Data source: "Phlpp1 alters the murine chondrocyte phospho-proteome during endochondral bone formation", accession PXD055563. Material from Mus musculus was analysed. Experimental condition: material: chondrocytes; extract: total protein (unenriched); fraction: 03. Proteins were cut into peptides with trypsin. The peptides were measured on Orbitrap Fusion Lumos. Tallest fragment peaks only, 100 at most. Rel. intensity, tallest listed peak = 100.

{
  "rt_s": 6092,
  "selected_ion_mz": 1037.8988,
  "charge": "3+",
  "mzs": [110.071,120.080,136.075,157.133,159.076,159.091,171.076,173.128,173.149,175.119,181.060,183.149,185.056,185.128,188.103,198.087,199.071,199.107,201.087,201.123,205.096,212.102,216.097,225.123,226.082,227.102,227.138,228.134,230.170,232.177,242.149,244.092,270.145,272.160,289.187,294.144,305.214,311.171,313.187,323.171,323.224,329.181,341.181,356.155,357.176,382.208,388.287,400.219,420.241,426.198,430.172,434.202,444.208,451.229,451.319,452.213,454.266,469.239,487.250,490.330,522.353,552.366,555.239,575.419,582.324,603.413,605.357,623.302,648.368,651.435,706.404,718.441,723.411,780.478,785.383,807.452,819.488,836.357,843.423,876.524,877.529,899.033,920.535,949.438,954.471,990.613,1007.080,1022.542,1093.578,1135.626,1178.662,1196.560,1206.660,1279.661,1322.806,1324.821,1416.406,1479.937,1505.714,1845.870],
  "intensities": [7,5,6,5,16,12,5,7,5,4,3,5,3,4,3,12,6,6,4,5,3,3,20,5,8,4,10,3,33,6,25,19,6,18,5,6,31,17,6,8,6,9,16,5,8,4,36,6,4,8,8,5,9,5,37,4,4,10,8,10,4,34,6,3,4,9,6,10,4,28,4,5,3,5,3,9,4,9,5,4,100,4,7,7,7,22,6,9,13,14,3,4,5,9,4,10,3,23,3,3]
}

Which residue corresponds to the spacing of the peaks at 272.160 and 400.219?
Spacing 128.059 -> glutamine (Q), residue mass 128.059.

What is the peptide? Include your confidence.
SALQSINEWASQTTDGK[+304.2071]LPEVTK[+304.2071] (prob. 99%)

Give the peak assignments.
159.076 b2, 159.091 W immonium, 272.160 b3, 305.214 cleaved tag, 311.171 internal LQS-H2O, 313.187 internal ALQ, 329.181 internal LQS, 357.176 internal INE, 382.208 b4-H2O, 400.219 b4, 430.172 internal NEW, 444.208 internal SINE, 451.319 y1, 469.239 b5-H2O, 487.250 b5, 552.366 y2, 582.324 b6-H2O, 603.413 internal GK[+304.2071]L, 605.357 internal DGK[+304.2071], 651.435 y3, 706.404 internal TDGK[+304.2071], 718.441 internal DGK[+304.2071]L, 780.478 y4, 843.423 b8, 877.529 y5, 899.033 y11²⁺, 990.613 y6, 1479.937 y8

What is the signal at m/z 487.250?
The peak at m/z 487.250 belongs to b5, i.e. the first 5 residues (SALQS), charge 1+.